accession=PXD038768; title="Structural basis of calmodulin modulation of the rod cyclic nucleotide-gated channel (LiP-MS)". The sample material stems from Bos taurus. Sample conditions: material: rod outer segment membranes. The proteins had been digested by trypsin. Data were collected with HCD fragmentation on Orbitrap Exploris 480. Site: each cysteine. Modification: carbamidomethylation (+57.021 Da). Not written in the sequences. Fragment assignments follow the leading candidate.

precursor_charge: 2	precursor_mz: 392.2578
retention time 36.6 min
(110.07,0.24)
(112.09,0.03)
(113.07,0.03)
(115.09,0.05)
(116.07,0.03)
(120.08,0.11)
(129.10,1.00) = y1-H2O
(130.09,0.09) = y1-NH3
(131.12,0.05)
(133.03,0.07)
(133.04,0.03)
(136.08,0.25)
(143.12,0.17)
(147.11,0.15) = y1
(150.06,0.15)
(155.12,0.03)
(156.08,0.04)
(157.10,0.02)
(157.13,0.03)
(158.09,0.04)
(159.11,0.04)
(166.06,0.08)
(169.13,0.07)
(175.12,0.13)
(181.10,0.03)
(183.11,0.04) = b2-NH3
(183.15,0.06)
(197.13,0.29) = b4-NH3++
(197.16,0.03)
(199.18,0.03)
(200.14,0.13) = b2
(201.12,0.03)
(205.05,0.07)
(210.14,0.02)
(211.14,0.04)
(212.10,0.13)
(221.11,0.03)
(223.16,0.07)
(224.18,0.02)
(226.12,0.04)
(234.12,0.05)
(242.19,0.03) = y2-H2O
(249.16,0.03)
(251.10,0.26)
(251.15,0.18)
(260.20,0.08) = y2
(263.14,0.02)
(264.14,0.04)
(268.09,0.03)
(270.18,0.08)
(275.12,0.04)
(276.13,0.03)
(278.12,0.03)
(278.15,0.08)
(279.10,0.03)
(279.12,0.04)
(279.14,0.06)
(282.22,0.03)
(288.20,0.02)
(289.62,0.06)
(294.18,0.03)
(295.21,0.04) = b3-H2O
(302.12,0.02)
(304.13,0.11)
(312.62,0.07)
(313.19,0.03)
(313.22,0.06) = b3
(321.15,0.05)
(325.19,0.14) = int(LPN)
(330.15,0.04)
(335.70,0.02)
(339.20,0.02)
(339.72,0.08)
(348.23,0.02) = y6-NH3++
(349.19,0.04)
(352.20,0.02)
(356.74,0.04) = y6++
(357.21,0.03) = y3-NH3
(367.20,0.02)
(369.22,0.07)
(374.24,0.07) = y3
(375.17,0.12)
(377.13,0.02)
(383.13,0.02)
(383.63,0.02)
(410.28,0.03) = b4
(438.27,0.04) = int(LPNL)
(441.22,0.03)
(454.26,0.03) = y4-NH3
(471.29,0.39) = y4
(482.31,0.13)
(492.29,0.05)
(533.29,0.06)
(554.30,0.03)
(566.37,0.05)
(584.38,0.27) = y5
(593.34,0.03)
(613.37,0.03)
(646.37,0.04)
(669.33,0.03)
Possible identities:
  AKLPNLK (prob. 0.99)
Calculated monoisotopic mass: 782.5014 Da | Precursor mass error: -0.5 ppm | Share of listed intensity explained: 39% | Cleavages seen: 6 of 6 | From protein: C-Maf inducing protein (CMIP, F1N6D6) | Position in protein: 774-780 | Species: Bos taurus